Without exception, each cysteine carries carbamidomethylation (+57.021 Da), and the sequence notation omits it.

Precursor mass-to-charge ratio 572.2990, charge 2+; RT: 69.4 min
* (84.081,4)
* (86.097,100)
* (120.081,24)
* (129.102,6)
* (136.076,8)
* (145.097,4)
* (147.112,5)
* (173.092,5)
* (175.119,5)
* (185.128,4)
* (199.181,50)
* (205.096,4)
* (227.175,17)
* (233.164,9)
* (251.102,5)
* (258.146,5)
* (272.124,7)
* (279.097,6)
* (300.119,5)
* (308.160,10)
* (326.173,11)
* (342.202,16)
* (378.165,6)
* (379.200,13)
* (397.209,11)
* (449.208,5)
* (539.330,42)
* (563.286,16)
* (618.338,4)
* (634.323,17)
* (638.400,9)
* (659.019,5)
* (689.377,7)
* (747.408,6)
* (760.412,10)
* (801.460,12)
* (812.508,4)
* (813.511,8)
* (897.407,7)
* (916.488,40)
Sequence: IPDALSERDK
Posterior probability: 0.45
Close rivals: another sequence or form (prob. 0.55)
Neutral mass: 1142.583 Da
Peaks accounted for:
mz,ion
86.097,imm(L/I)
634.323,y_5
379.200,b_4-H2O
397.209,b_4
326.173,b_3
308.160,b_3-H2O
747.408,y_6
129.102,y_1-H2O
147.112,y_1
84.081,imm(K-NH3)

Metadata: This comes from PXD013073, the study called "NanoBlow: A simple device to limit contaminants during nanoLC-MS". The sample was sourced from Mus musculus. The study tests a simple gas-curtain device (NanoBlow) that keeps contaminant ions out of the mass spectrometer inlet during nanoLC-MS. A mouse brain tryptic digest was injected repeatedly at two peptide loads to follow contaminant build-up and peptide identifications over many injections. Recorded for this sample: material: brain tryptic digest; dose: 100 ng peptide injected. enzyme=trypsin. Spectra were acquired by HCD fragmentation; the instrument was Q Exactive.